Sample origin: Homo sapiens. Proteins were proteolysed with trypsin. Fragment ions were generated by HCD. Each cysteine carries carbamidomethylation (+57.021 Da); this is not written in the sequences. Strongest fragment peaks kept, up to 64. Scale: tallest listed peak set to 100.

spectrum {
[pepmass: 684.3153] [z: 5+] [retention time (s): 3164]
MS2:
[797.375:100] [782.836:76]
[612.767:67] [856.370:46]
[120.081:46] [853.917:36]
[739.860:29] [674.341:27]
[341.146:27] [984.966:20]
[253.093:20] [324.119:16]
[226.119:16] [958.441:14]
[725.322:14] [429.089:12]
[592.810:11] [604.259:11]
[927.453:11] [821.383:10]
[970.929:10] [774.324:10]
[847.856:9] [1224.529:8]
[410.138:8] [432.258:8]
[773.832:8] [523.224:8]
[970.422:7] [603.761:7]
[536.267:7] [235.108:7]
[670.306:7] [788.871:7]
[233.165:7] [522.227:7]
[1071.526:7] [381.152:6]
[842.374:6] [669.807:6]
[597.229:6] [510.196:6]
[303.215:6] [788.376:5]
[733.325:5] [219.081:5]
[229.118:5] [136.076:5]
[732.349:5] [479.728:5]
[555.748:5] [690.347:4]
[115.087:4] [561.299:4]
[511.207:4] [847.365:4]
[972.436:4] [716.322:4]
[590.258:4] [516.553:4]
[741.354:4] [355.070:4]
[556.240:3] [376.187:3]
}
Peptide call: DHQESLDRENPQDFIDMYLLHMEEERK - very strong
Modified residues: none
Formula: C145H221N41O51S2
Theoretical neutral mass: 3416.5402 Da
Intensity explained: 88%
Bond coverage: 20 of 26
Protein's organism: Homo sapiens
Observed mass: 3416.540 Da
Residues whose order the peaks leave open: D1-H2, L6-E9, P11-Q12, R26-K27
Peak annotations: 797.375 y12++; 782.836 b13++; 612.767 b10++; 856.370 b14++; 120.081 imm. F; 853.917 y13++; 739.860 y11++; 674.341 y10++; 341.146 internal-ENP; 984.966 y15++; 253.093 b2+; 226.119 internal-PQ; 958.441 y7+; 725.322 b12++; 592.810 y9++; 604.259 b10-NH3++; 927.453 y14++; 821.383 y6+; 970.929 b16++ 13C; 774.324 b13-NH3++; 847.856 b14-NH3++; 1224.529 b10+; 410.138 internal-DMY; 432.258 y3+; 773.832 b13-H2O++; 523.224 internal-IDMY; 970.422 b16++; 603.761 b10-H2O++; 536.267 y8++; 788.871 y12-H2O++ 13C; 522.227 b13+++; 1071.526 y8+; 381.152 b3+; 597.229 b5+; 510.196 b4+; 303.215 y2+; 788.376 y12-H2O++; 229.118 internal-LD; 136.076 imm. Y; 479.728 y7++; 555.748 b9++; 690.347 y5+; 561.299 y4+; 847.365 b14-H2O++; 716.322 b12-H2O++; 376.187 internal-DFI